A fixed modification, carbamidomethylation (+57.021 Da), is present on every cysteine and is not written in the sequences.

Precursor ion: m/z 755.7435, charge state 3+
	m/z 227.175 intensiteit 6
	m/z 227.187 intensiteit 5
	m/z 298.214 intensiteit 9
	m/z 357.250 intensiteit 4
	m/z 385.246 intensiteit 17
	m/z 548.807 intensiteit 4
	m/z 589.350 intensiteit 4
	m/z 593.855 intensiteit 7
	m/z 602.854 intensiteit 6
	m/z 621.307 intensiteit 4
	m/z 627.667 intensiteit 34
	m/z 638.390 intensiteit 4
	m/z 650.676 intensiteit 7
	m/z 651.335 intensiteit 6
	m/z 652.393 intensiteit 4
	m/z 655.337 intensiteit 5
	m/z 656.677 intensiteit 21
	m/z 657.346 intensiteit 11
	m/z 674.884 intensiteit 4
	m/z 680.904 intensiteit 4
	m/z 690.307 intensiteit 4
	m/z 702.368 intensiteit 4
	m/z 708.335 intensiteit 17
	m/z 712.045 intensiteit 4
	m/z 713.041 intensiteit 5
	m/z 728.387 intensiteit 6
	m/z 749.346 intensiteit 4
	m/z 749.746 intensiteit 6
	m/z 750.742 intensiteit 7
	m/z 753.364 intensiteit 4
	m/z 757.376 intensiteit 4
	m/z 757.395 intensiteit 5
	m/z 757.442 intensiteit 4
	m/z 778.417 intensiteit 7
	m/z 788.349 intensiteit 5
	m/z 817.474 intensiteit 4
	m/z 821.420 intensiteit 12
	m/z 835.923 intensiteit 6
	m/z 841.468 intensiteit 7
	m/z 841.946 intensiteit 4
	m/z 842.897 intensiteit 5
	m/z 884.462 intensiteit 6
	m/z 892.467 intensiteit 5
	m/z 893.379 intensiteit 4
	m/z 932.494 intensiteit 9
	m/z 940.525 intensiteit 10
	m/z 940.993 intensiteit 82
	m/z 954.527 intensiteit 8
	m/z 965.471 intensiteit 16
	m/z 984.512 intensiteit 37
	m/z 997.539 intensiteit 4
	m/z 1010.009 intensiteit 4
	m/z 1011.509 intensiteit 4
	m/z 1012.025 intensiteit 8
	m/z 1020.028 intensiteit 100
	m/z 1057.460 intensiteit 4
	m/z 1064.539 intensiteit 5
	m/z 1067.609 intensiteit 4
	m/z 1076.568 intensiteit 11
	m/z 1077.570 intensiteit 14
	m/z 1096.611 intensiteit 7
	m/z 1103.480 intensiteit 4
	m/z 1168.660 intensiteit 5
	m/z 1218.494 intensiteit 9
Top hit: ILASPLDNLCTLHEIDTVLK
Confidence in the match: very strong, 99%
Modified residues: only the fixed ones; Matched intensity: 52%; Backbone bonds with an ion: 11 of 19; Observed mass: 2264.209 Da; Residues whose order the peaks leave open: N8-C10, E14-K20
Explained peaks:
* 227.18 = b2
* 298.21 = b3
* 357.25 = a4
* 385.25 = b4
* 656.68 = y17+++
* 749.75 = parent-H2O+++
* 778.42 = y13++
* 817.47 = y7
* 835.92 = y14++
* 892.47 = y15++
* 940.99 = y16++
* 954.53 = y8
* 984.51 = y17++
* 1011.51 = y18-NH3++
* 1020.03 = y18++
* 1067.61 = y9
* 1076.57 = y19++
* 1168.66 = y10

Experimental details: The origin of the sample is Adineta vaga. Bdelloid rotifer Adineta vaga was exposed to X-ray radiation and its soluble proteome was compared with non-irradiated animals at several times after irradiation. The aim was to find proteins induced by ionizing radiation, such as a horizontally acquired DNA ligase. Sample conditions: material: whole animal soluble protein extract. Protein cleavage by trypsin. MS/MS acquired on timsTOF Pro.